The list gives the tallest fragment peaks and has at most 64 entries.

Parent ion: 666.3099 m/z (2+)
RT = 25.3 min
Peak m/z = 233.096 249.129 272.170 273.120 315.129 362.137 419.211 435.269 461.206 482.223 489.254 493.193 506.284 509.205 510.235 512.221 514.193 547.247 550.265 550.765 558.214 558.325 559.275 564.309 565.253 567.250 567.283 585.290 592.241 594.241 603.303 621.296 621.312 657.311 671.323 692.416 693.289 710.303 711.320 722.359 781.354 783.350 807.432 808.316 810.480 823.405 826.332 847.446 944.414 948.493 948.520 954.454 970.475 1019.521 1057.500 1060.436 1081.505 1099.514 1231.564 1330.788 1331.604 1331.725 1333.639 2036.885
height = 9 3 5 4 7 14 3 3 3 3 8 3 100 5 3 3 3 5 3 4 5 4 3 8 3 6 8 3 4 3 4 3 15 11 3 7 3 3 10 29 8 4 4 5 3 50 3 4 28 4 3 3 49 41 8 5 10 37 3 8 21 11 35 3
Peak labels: 272.170 is y2 +PR | 506.284 is y4 +PH | 621.312 is y5 +D | 722.359 is y6 +T | 823.405 is y7 +T | 970.475 is y8 +F | 1099.514 is y9 +E | 550.265 is y9++ | 233.096 is b2 +TM | 362.137 is b3 +E | 509.205 is b4 +F | 826.332 is b7 +TTD | 1060.436 is b9 +PH | 489.254 is y4-NH3 | 603.303 is y5-H2O | 1081.505 is y9-H2O | 592.241 is b5-H2O | 693.289 is b6-H2O | 808.316 is b7-H2O | 657.311 is precursor-H2O++ | 1331.604 is precursor
Candidate: TMEFTTDPHPR (confidence 0.99)
Elemental formula: C57H86N16O19S | Calculated mass: 1330.5976 Da | Intensity explained: 58% | Cleavages seen: 7 of 10 | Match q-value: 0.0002 | Neutral mass: 1330.605 Da | Residues whose order the peaks leave open: T1-M2, P8-H9, P10-R11

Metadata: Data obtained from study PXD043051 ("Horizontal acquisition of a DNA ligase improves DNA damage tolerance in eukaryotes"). This sample is of Adineta vaga origin. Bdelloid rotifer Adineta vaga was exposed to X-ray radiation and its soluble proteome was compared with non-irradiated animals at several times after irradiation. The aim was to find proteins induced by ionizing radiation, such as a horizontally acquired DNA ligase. Experimental condition: material: whole animal soluble protein extract. The protease used was trypsin. The instrument used was timsTOF Pro.